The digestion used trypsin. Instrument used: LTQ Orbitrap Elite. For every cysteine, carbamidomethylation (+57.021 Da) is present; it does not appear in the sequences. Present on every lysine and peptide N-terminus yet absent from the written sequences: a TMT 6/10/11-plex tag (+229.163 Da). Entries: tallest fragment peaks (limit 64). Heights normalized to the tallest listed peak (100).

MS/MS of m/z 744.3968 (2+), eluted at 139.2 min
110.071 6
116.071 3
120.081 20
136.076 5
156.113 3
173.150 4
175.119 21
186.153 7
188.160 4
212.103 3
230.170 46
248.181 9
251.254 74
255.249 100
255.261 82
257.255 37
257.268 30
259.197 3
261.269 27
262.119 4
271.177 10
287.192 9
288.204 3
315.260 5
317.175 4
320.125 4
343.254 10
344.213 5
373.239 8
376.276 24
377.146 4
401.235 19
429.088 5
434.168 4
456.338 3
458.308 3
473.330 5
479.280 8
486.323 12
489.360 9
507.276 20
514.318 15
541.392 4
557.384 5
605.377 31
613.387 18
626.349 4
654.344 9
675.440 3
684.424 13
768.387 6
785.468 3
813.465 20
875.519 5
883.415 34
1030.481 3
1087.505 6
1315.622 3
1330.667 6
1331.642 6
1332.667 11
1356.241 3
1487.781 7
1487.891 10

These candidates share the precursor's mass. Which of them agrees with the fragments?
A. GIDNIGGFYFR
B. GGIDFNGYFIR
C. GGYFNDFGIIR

Answer: C
Matching b and y ions: 2 for A, 4 for B and 12 for C.

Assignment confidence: 0.99
Peaks accounted for: 175.12 = y1, 288.20 = y2, 458.31 = y4, 605.38 = y5, 287.19 = b1, 344.21 = b2, 507.28 = b3, 654.34 = b4, 768.39 = b5, 883.42 = b6, 1030.48 = b7, 1087.51 = b8, 271.18 = y2-NH3, 259.20 = a1, 479.28 = a3, 626.35 = a4, 1487.78 = parent, 320.13 = internal DFG, 377.15 = internal FND, 434.17 = internal NDFG, 120.08 = F immonium, 136.08 = Y immonium, 230.17 = tag ion